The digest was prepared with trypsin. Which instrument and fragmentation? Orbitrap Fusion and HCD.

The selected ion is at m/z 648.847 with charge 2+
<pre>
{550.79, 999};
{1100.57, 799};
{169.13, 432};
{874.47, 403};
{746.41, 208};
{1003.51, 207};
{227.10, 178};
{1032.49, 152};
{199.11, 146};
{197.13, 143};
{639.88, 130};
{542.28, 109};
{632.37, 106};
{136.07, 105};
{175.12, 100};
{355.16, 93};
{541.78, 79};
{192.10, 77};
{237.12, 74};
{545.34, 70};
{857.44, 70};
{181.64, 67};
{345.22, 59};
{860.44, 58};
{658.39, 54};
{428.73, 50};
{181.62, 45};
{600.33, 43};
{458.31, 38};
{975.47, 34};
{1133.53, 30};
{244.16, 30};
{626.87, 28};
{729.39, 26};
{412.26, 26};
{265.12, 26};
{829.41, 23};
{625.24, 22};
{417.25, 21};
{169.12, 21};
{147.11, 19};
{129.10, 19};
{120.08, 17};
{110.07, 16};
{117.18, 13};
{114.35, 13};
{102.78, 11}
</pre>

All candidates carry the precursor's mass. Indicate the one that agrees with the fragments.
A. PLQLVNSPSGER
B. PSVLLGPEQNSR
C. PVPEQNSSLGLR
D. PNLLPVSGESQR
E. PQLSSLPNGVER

C, which is PVPEQNSSLGLR.

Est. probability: 99%
What each peak is: 169.13 -> a2, 175.12 -> y1, 197.13 -> b2, 199.11 -> int. PE-CO, 227.10 -> int. PE, 345.22 -> y3, 355.16 -> int. PEQ, 428.73 -> y8-H2O^2+, 458.31 -> y4, 541.78 -> y10-H2O^2+, 542.28 -> y10-NH3^2+, 545.34 -> y5, 550.79 -> y10^2+, 600.33 -> y11^2+, 632.37 -> y6, 746.41 -> y7, 857.44 -> y8-NH3, 874.47 -> y8, 1003.51 -> y9, 1100.57 -> y10